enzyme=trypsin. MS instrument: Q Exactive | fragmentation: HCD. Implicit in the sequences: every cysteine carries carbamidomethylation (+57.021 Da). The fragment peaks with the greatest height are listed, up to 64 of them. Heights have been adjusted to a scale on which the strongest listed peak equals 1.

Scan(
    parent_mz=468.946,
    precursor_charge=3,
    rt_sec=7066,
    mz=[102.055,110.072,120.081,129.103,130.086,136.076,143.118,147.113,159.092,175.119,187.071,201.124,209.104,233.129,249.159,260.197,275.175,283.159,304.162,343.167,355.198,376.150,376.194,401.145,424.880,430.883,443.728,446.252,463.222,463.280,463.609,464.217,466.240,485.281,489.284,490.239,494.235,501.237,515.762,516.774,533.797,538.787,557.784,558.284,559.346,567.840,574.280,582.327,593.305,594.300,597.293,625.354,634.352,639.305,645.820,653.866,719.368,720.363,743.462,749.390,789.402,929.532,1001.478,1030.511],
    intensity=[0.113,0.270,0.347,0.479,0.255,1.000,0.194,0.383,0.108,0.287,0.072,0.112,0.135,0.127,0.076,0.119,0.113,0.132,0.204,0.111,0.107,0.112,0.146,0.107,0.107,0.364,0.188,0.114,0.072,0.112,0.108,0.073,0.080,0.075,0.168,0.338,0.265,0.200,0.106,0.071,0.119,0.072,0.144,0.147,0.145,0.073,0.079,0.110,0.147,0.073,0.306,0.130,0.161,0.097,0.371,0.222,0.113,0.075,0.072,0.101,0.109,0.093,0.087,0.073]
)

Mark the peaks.
imm. E at 102.055, imm. H at 110.072, y_1-18 at 129.103, y_1-17 at 130.086, y_1 at 147.113, y_2 at 260.197, b_10^2+ at 516.774, y_10^2+ at 533.797, y_5 at 559.346, y_11^2+ at 582.327, y_7 at 743.462, y_9 at 929.532

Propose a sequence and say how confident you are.
1) KLPHGEAIGELLK	99%
Apparently also in the isolation window: VAHGEVYLDHCESLLK [z=4] - b_5 at 494.235, b_6 at 593.305, y_6 at 749.390, y_8 at 1001.478